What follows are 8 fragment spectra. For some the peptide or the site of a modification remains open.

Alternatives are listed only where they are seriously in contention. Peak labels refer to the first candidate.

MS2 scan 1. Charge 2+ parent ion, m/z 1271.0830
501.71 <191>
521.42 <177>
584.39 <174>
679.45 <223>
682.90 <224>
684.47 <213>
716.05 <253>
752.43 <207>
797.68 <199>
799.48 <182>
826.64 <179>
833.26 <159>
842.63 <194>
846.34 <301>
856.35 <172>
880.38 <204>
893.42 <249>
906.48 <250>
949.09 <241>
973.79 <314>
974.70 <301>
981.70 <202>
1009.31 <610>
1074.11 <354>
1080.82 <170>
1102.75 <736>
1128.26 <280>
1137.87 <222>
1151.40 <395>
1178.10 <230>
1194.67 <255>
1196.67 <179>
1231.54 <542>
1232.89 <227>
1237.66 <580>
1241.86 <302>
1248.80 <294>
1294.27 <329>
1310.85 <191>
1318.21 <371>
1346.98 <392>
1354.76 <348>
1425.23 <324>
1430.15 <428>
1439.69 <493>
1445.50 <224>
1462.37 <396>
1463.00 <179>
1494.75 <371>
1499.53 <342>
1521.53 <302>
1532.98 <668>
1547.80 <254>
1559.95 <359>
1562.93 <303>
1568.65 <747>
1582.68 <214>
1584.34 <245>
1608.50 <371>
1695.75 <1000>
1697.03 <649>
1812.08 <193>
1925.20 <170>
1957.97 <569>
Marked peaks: 1695.75 = b14, 1568.65 = y13, 1102.75 = b9, 1532.98 = b13, 1009.31 = y8, 1957.97 = b16, 1231.54 = b10, 1439.69 = y12, 1346.98 = b11, 973.79 = b8, 846.34 = y7, 842.63 = b7-H2O, 584.39 = y5, 1080.82 = y9
Candidate peptides:
* [+43.0058]-SFILDKIIEEDDAYDFSTDYV (25%)
* SFILDK[+43.0058]IIEEDDAYDFSTDYV (5%)

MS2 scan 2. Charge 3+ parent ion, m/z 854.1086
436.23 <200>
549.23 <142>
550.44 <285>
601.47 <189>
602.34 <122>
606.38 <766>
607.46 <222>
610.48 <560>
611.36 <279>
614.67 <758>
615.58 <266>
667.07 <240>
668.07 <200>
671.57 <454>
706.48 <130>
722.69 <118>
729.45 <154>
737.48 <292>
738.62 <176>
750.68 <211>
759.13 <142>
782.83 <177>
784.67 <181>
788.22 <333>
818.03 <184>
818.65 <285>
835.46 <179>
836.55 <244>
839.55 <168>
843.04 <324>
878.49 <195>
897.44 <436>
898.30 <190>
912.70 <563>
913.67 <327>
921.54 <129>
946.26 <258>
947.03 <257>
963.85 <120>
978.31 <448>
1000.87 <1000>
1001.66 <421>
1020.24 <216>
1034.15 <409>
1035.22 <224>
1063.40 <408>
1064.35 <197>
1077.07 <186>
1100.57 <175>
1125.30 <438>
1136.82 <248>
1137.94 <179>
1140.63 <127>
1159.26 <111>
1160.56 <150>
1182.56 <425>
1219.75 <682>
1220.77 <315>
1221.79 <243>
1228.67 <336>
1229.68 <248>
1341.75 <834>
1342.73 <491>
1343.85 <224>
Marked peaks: 1341.75 = b11, 606.38 = y5, 1219.75 = y11, 912.70 = b16++, 610.48 = y11++, 1342.73 = b11 13C, 671.57 = b11++, 978.31 = b17++, 1063.40 = b19++, 1228.67 = b10, 788.22 = y14++, 1220.77 = y11 13C, 737.48 = y6, 550.44 = b9++, 1136.82 = b20++, 1229.68 = b10 13C, 667.07 = y12++, 607.46 = y5 13C, 436.23 = y3, 601.47 = y11-H2O++, 738.62 = y6 13C, 839.55 = b7-H2O, 729.45 = b6, 549.23 = y4, 1159.26 = y20++
Candidate peptides:
* [+57.0215]-SVDQLEKEIELPSGQLMGLFNR (60%)

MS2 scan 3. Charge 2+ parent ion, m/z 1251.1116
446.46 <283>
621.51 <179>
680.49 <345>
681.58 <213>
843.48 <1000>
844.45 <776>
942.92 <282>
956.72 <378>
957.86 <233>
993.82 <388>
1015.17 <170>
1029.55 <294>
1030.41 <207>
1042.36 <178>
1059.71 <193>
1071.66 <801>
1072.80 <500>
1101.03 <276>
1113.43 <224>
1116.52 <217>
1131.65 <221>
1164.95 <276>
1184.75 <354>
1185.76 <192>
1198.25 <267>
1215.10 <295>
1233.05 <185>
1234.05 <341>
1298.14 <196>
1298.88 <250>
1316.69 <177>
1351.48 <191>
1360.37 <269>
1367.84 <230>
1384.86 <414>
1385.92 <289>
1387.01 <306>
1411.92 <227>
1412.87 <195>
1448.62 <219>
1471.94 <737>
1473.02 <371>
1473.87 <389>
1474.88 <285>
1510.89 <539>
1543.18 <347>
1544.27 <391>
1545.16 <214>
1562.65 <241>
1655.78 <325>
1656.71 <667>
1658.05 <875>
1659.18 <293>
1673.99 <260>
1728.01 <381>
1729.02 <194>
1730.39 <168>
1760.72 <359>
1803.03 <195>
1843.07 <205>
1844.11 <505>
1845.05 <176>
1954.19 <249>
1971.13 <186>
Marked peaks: 843.48 = y6, 1658.05 = b17, 1071.66 = y8, 1471.94 = y12, 1072.80 = y8 13C, 1384.86 = y11, 1728.01 = y15, 956.72 = y7, 1473.02 = y12 13C, 1184.75 = y9, 680.49 = y5, 1029.55 = b11, 1659.18 = b17 13C, 1385.92 = y11 13C, 446.46 = y3, 1164.95 = y21++, 957.86 = y7 13C, 1367.84 = y11-NH3, 1116.52 = b12, 1030.41 = b11 13C, 1843.07 = y16, 1803.03 = b18-H2O, 1729.02 = y15 13C, 1185.76 = y9 13C, 1971.13 = y17, 1316.69 = b14
Candidate peptides:
* ATGATQQDANASSLLDIYSFWLK as its M+1 isotope (90%)

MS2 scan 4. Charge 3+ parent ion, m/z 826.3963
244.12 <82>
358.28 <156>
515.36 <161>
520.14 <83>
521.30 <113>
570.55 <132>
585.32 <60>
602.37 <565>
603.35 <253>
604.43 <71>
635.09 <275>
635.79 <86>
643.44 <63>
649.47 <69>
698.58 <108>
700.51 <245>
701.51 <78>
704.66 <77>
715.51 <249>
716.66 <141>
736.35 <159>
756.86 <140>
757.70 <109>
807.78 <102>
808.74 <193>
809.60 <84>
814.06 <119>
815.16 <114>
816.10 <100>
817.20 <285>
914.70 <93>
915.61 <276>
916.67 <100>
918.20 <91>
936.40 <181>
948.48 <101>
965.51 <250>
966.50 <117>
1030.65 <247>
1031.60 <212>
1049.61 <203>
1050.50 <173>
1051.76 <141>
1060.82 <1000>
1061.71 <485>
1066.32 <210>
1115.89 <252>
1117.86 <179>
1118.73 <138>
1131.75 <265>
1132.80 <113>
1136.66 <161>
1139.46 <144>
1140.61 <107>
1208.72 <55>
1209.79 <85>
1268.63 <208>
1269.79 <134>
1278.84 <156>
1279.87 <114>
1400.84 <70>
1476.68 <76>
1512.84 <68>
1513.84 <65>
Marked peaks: 1060.82 = b18++, 635.09 = b11++, 965.51 = y8, 700.51 = b12++, 1268.63 = b11, 1117.86 = b19++, 736.35 = y6, 358.28 = y3, 1139.46 = b10, 756.86 = b13++, 1269.79 = b11 13C, 570.55 = b10++, 814.06 = b14++, 966.50 = y8 13C, 521.30 = y4, 1140.61 = b10 13C, 948.48 = y8-NH3, 244.12 = y2, 649.47 = y5, 1512.84 = b13, 1513.84 = b13 13C, 585.32 = b5
Candidate peptides:
* [+43.0058]-GHFAELSQLLEMLNDSQYNPK (75%)

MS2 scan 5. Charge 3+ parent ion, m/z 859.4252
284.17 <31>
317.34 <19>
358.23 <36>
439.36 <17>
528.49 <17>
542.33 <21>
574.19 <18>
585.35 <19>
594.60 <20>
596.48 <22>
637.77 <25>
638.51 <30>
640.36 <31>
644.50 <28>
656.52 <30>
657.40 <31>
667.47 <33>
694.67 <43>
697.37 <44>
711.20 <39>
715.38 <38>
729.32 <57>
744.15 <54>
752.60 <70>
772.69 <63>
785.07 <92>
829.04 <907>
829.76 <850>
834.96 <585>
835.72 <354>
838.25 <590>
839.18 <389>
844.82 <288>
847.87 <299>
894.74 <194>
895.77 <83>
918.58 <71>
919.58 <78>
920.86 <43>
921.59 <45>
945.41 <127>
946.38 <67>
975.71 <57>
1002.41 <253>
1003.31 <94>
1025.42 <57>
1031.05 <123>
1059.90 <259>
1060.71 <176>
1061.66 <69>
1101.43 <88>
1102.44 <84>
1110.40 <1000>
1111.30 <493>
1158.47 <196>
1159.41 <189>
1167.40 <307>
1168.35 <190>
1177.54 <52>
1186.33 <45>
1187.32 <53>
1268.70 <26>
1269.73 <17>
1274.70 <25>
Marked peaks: 1110.40 = y20++, 829.04 = y15-H2O++, 838.25 = y15++, 1167.40 = y21++, 1059.90 = y19++, 1002.41 = y18++, 894.74 = y16++, 945.41 = y17++, 1101.43 = y20-H2O++ or y20-NH3++, 694.67 = y12++, 358.23 = b2, 637.77 = y11++, 1274.70 = y11, 317.34 = y3, 574.19 = b4
Candidate peptides:
* [+57.0215]-WNTDNTLGTEISWENKLAEGLK (85%)

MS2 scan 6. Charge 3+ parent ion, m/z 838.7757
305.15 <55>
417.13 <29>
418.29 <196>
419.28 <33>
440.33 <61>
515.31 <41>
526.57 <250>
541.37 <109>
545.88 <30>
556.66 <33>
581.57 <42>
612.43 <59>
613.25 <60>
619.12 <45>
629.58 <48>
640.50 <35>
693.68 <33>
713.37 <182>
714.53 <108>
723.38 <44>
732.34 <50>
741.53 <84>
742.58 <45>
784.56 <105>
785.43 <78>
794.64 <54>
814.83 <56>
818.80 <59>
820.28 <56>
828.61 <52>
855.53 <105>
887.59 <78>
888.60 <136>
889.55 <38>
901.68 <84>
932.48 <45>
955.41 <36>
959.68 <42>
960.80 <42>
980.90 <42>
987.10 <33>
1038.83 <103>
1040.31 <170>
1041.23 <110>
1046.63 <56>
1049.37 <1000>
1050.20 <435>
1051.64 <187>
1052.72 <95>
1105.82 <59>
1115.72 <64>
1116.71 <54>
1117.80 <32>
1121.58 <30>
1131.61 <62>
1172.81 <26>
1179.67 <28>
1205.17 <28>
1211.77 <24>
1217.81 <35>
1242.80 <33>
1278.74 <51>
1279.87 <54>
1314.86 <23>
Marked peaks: 1049.37 = y20++, 526.57 = y11++, 418.29 = b3, 1051.64 = y11, 713.37 = y7, 1040.31 = y20-H2O++, 888.60 = b7, 541.37 = y5, 714.53 = y7 13C, 784.56 = y8, 855.53 = y9, 1052.72 = y11 13C, 901.68 = b16++, 741.53 = b6, 887.59 = y17++, 1115.72 = b9, 440.33 = y4, 1105.82 = y21++, 305.15 = b2, 1116.71 = b9 13C, 1278.74 = b10, 742.58 = b6 13C, 619.12 = y13++, 515.31 = b4, 889.55 = b7 13C, 419.28 = b3 13C, 1179.67 = y12
Candidate peptides:
* [+43.0058]-NFLPILFNLYGQPVAAGDTPAPR (90%)

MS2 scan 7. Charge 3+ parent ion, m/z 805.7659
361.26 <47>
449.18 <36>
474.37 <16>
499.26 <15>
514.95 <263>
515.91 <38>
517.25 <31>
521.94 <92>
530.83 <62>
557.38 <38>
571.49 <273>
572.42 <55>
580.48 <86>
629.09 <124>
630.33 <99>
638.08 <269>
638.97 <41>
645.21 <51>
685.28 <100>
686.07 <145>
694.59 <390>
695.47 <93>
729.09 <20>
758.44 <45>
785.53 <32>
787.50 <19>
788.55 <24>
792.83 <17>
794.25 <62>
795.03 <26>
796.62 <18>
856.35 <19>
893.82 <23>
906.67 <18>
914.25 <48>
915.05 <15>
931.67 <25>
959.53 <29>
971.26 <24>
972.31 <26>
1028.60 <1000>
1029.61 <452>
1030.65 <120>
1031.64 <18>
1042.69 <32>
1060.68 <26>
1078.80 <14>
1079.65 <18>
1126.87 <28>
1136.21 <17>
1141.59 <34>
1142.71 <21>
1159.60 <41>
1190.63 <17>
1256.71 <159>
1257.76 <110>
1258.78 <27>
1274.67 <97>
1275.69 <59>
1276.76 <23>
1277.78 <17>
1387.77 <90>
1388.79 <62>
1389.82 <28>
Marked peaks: 1028.60 = y9, 1029.61 = y9 13C, 694.59 = b12++, 571.49 = y10++ or b10-H2O++, 638.08 = b11++, 514.95 = y9++, 1256.71 = y11, 629.09 = y11++ or b11-H2O++, 1257.76 = y11 13C, 685.28 = b12-H2O++, 1274.67 = b11, 521.94 = b9-H2O++, 1387.77 = b12, 580.48 = b10++, 530.83 = b9++, 1388.79 = b12 13C, 1275.69 = b11 13C, 914.25 = b16++, 361.26 = y3, 1159.60 = b10, 785.53 = y7-NH3, 517.25 = b4, 959.53 = b8, 1060.68 = b9, 474.37 = y4
Candidate peptides:
* MK[+43.0058]TILSNQTVDIPENVDITLK (50%)
* [+43.0058]-MKTILSNQTVDIPENVDITLK (40%)

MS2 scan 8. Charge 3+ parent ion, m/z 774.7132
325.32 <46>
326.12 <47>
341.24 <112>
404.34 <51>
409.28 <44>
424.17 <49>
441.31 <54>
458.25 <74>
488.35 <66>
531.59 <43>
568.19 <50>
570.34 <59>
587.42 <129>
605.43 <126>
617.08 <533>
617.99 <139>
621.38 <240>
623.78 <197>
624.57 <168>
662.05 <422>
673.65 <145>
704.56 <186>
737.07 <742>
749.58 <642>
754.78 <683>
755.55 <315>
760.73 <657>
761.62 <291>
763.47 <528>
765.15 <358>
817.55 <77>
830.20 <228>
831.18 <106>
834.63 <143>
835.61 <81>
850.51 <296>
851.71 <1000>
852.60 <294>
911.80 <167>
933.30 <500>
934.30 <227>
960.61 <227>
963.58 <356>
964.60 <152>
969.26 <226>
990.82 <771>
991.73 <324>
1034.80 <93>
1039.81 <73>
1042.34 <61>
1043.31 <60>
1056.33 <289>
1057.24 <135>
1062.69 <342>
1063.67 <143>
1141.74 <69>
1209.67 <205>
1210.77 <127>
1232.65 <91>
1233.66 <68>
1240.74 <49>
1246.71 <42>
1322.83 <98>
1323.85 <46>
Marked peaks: 851.71 = y14++, 990.82 = y16++, 737.07 = y18+++, 933.30 = y15++, 1056.33 = y17++, 621.38 = b5, 704.56 = y17+++, 817.55 = b7, 458.25 = b4, 568.19 = y14+++, 326.12 = b3-NH3
Candidate peptides:
* NPMDYPVEDAFC[+57.0215]KPQLVK[+43.0058]K (25%)
* NPMDYPVEDAFC[+57.0215]K[+43.0058]PQLVKK (10%)

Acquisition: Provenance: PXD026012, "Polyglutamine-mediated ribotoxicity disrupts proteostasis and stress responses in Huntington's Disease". The study's record names Homo sapiens and Mus musculus. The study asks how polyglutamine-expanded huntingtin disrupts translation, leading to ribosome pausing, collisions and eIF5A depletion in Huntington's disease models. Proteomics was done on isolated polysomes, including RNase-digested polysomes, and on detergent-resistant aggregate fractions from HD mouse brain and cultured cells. Enzyme used for proteolysis: trypsin. The fragment scans are low resolution (about ±0.5 m/z).